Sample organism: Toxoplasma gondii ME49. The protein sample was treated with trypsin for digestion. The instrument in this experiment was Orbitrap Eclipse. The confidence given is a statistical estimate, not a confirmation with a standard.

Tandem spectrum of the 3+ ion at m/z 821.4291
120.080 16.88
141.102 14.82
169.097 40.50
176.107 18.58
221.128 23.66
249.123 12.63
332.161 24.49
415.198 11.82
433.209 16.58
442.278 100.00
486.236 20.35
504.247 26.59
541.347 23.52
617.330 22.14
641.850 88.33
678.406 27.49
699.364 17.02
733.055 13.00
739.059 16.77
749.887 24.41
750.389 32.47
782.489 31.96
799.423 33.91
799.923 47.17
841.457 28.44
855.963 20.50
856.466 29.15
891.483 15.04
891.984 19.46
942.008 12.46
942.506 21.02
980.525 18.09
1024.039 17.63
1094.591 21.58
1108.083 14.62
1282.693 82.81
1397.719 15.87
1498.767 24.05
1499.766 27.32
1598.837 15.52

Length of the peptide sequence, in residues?
Residues: 23.

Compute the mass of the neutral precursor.
2461.265 Da. Working: subtract the proton mass 1.00728 from the m/z, then multiply by 3.

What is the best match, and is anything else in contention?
{"FTPAYTAIVTDPSGSLYHVPLGR": 0.99}

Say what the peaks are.
120.080 -> Imm-F, 141.102 -> internal PA-CO, 169.097 -> internal PA, 221.128 -> a2, 249.123 -> b2, 332.161 -> internal PAY, 433.209 -> internal TPAY, 442.278 -> y4, 504.247 -> internal PAYTA, 541.347 -> y5, 617.330 -> internal PAYTAI, 641.850 -> y12++, 678.406 -> y6, 699.364 -> y13++, 749.887 -> y14++, 750.389 -> y14++ isotope, 799.423 -> y15++, 799.923 -> y15++ isotope, 855.963 -> y16++, 856.466 -> y16++ isotope, 891.483 -> y17++, 891.984 -> y17++ isotope, 942.008 -> y18++, 942.506 -> y18++ isotope, 1282.693 -> y12, 1397.719 -> y13, 1498.767 -> y14, 1499.766 -> y14 isotope